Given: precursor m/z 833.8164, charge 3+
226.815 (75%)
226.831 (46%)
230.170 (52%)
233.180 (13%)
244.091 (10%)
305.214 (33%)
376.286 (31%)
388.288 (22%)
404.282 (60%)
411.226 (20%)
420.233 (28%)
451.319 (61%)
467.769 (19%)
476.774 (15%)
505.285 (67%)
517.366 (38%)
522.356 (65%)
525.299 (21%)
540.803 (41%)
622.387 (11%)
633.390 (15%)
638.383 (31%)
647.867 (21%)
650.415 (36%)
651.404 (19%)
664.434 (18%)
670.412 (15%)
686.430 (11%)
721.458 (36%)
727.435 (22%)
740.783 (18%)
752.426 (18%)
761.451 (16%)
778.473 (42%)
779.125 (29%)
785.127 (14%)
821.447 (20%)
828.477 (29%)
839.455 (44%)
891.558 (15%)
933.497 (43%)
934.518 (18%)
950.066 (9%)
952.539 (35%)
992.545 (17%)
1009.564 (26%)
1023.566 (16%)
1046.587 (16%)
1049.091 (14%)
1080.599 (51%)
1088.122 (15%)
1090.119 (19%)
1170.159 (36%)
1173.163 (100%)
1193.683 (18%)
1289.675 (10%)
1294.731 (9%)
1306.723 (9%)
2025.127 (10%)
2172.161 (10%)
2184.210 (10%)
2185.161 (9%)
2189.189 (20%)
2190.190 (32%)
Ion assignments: 933.497 [y5], 1046.587 [y6], 1289.675 [y8], 404.282 [b1], 517.366 [b2], 664.434 [b3], 778.473 [b4], 670.412 [b6++], 727.435 [b7++], 761.451 [b4-NH3], 376.286 [a1], 305.214 [tag ion]
Candidate peptides:
1. (+304.21)-VIFNK(+304.21)ENIGK(+304.21)YDF - very strong, 98%
Error: -3.2 ppm
Matched intensity: 20%
Bond coverage: 8 of 12
Order taken from the database: G9-F13
Probably mixed in: (+304.21)-GYINSLGALTGGQALQQAK(+304.21), 3+, precursor 833.48. Ions: 451.319 [y1], 522.356 [y2], 525.299 [b2], 638.383 [b3], 650.415 [y3], 752.426 [b4], 839.455 [b5], 891.558 [y5], 952.539 [b6], 1009.564 [b7], 1080.599 [b8], 1193.683 [b9], 1294.731 [b10]

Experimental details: Digest: trypsin. Tandem mass spectra were obtained on Orbitrap Fusion Lumos.